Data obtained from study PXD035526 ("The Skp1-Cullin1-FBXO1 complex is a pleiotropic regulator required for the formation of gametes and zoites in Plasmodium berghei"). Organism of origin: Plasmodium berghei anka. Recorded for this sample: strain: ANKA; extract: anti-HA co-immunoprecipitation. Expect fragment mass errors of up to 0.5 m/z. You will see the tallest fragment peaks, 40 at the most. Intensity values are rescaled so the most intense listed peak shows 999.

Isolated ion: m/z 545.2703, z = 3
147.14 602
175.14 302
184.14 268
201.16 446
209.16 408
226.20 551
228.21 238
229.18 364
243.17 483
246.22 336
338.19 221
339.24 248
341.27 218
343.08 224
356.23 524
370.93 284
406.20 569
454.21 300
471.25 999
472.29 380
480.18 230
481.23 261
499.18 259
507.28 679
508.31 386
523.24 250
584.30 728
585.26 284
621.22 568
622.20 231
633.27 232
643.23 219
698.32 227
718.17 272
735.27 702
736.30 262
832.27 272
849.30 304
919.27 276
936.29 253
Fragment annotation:
471.25	b4
584.30	b5
735.27	y6
507.28	y4
147.14	y1
406.20	y3
621.22	y5
356.23	b3
243.17	b2
472.29	b4 iso1
229.18	y2-NH3
246.22	y2
849.30	y7
454.21	b4-NH3
585.26	b5 iso1
736.30	y6 iso1
936.29	y8
339.24	b3-NH3
228.21	y2-H2O
622.20	y5 iso1
698.32	b6
338.19	b3-H2O
Possible sequences:
1. NKIDINSNNNTC[Carbamidomethyl]VK	near certain
PTMs: carbamidomethylation on C12 | Chemical formula: C65H112N22O25S | Monoisotopic mass: 1632.7890 Da | Precursor mass error: +0.1 ppm | Backbone bonds with an ion: 12 of 13